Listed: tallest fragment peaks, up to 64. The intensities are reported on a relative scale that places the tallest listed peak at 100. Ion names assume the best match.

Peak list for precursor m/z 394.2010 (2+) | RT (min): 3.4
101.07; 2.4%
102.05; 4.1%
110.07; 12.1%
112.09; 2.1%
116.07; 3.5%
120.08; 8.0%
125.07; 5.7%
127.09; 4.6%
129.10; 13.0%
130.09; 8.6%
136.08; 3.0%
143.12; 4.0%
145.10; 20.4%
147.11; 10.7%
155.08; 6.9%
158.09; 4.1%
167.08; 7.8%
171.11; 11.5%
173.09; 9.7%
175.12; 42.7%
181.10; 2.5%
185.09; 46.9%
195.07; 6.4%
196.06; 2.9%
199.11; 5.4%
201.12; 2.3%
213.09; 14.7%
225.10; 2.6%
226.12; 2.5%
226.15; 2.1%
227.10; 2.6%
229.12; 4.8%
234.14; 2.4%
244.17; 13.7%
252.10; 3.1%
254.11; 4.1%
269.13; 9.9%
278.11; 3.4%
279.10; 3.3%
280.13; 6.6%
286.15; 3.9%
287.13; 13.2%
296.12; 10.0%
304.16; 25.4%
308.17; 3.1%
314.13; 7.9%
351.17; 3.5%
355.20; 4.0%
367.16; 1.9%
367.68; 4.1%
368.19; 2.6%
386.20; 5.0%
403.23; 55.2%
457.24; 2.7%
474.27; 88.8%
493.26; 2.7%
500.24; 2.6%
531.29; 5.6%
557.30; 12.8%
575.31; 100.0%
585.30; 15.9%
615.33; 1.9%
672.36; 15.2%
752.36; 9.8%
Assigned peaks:
175.12  y1+
304.16  y2+
403.23  y3+
474.27  y4+
575.31  y5+
672.36  y6+
213.09  b2+
314.13  b3+
158.09  y1-NH3+
286.15  y2-H2O+
287.13  y2-NH3+
386.20  y3-NH3+
457.24  y4-NH3+
195.07  b2-H2O+
296.12  b3-H2O+
367.16  b4-H2O+
185.09  a2+
143.12  int. AV-CO
145.10  int. TA-CO
155.08  int. TA-H2O
171.11  int. AV
173.09  int. TA
181.10  int. PT-H2O
199.11  int. PT
201.12  int. VE-CO
229.12  int. VE
102.05  imm(E)
112.09  imm(R-NH3)
Likeliest peptide: DPTAVER
Confidence: near certain, 99%
Modified residues: none
Formula: C32H54N10O13
Theoretical neutral mass: 786.3872 Da
Mass error: +0.3 ppm
Share of listed intensity explained: 71%
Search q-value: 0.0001
Order not shown by the fragments: none

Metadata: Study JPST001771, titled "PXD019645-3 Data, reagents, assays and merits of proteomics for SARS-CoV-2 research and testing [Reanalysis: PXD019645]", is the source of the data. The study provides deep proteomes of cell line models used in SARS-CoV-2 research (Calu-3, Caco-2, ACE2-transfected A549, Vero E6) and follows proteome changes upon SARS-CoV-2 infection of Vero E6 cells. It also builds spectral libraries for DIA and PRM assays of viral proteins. Conditions of this sample: material: cells. Protease for the digest: trypsin. MS instrument: Orbitrap Fusion Lumos.